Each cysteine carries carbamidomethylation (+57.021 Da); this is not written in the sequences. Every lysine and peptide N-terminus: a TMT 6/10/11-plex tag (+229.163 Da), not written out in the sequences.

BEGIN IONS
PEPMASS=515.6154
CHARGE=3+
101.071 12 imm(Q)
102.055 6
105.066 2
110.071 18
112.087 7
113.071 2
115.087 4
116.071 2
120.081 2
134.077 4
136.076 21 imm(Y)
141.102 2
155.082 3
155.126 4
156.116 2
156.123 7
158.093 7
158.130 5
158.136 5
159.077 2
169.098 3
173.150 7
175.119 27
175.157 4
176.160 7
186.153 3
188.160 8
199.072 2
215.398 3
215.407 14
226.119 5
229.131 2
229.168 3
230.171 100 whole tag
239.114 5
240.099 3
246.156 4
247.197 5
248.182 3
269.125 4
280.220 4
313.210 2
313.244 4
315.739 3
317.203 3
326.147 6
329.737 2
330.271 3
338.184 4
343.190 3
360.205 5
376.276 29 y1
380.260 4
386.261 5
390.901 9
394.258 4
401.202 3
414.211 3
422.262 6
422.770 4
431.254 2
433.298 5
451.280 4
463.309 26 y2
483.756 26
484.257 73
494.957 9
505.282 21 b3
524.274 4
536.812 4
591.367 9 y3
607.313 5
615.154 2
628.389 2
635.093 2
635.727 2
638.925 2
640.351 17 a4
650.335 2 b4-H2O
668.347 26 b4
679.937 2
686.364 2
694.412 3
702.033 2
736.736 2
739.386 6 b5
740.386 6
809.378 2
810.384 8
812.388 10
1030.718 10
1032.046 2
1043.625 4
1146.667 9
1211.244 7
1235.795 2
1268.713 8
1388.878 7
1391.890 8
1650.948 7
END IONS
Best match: TSSYASQQSK, probability 99%
Elemental formula: C60[13C]8H111N15[15N]2O23 | Mass error: -0.3 ppm | Explained intensity: 34% | Backbone bonds with an ion: 6 of 9 | Source protein: EEIG family member 2 (EEIG2, Q5T8I3) | Residues: 206-215 | Protein's organism: Homo sapiens | Precursor neutral mass: 1543.824 Da | Order not shown by the fragments: T1-S3, S6-Q7

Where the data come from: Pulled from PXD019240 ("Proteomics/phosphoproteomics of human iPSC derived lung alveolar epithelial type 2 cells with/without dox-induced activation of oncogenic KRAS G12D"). Source organism: Homo sapiens. Digestion: trypsin. Recorded on Q Exactive HF-X. Fragments with a clear isotope pattern were recalculated as singly charged ions.